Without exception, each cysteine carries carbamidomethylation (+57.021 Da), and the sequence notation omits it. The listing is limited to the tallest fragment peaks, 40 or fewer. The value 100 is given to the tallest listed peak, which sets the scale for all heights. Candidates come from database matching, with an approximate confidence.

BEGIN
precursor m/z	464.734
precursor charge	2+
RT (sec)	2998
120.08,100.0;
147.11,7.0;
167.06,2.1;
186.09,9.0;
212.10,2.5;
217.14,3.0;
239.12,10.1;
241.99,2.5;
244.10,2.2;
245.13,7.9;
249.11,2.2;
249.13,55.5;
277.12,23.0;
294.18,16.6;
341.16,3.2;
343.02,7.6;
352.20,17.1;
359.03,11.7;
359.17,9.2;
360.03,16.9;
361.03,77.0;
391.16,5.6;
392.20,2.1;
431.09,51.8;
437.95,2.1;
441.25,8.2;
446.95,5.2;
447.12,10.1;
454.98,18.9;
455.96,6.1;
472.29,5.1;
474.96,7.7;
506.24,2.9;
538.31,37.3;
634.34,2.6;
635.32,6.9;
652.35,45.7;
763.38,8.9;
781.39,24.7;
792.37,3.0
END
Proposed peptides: {"FENPFFK": "secure"}
Formula: C47H61N9O11 | Explained intensity: 58% | Bonds covered: 6 of 6 | Measured neutral mass: 927.453 Da | Stretches of unproven order: none
Labelled peaks: 147.11 [y1], 294.18 [y2], 441.25 [y3], 538.31 [y4], 652.35 [y5], 781.39 [y6], 277.12 [b2], 391.16 [b3], 635.32 [y5-NH3], 763.38 [y6-H2O], 249.13 [a2], 212.10 [int. NP], 217.14 [int. PF-CO], 244.10 [int. EN], 245.13 [int. PF], 359.17 [int. NPF], 392.20 [int. PFF], 506.24 [int. NPFF], 120.08 [imm(F)]

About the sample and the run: The sample comes from Homo sapiens. Fragment ions were generated by HCD.